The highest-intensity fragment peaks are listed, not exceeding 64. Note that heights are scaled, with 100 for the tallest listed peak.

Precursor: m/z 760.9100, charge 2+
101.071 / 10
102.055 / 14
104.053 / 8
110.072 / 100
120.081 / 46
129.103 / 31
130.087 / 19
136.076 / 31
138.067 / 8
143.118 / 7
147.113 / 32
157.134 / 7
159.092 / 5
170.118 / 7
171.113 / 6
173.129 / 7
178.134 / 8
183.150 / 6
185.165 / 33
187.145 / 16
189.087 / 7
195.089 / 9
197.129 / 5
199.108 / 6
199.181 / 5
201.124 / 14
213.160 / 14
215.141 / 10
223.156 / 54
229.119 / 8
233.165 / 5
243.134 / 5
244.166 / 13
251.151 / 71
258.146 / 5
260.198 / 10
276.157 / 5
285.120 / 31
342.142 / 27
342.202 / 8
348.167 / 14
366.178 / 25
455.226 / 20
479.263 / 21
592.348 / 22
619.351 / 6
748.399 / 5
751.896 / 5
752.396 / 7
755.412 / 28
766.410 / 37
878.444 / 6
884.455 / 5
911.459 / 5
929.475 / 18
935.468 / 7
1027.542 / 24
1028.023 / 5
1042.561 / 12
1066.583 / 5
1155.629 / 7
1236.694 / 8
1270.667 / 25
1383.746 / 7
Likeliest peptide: HLDLLYPTILGHE - high, 99%
Elemental formula: C71H109N17O20 | Precursor mass error: +1.3 ppm | Matched intensity: 65% | Protein match: Alcohol dehydrogenase 6 (ADH6, P28332) | Protein's organism: Homo sapiens
Interpreted peaks: [(102.055, "E immonium"), (110.072, "H immonium"), (136.076, "Y immonium"), (143.118, "int. LG-CO"), (171.113, "int. LG"), (187.145, "int. TI-CO"), (195.089, "int. GH"), (197.129, "int. TI-H2O"), (199.108, "int. PT"), (201.124, "int. LD-CO"), (215.141, "int. TI"), (223.156, "a2"), (229.119, "int. LD"), (251.151, "b2"), (285.120, "y2"), (342.142, "y3"), (342.202, "int. LDL"), (348.167, "b3-H2O"), (366.178, "b3"), (455.226, "y4"), (479.263, "b4"), (592.348, "b5"), (748.399, "y7-H2O"), (752.396, "precursor-NH3++"), (755.412, "b6"), (766.410, "y7"), (911.459, "y8-H2O"), (929.475, "y8"), (1042.561, "y9"), (1236.694, "b11"), (1270.667, "y11"), (1383.746, "y12")]

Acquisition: Sample species: Homo sapiens. Experimental condition: method: Q Exactive, LC-MS/MS. Fragmentation was carried out by HCD.